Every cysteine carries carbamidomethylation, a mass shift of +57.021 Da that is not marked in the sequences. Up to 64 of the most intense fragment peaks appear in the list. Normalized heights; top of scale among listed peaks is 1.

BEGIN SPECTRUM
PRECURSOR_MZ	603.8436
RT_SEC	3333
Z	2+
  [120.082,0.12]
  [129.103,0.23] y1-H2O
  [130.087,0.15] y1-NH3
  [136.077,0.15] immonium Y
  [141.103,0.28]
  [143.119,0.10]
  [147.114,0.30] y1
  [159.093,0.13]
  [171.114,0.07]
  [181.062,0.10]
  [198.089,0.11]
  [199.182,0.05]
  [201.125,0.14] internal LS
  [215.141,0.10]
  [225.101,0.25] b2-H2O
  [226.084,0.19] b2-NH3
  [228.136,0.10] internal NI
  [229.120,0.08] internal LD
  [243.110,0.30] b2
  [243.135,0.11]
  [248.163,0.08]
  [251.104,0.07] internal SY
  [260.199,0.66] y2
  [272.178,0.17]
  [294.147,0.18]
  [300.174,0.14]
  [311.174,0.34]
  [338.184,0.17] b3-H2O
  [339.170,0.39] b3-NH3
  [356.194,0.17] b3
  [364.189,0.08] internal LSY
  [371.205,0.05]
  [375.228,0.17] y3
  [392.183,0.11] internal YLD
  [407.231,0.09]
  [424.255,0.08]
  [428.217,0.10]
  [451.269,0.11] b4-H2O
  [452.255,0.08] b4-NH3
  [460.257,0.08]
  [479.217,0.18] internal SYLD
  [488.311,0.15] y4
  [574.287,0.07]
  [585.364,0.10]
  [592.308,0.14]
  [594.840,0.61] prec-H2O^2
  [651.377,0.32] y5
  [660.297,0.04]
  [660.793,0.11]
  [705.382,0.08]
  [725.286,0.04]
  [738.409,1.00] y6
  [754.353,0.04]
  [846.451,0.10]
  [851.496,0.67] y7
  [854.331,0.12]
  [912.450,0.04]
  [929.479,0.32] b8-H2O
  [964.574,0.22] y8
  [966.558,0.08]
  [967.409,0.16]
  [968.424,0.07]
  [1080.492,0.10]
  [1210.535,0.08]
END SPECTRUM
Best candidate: QNILSYLDLK
Confidence: near certain, 99%
Calculated mass: 1205.6656 Da
Intensity explained: 66%
Protein's organism: Homo sapiens
Order not fixed by the main ion series: Q1-N2

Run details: This one is from Homo sapiens. Which fragmentation method? HCD.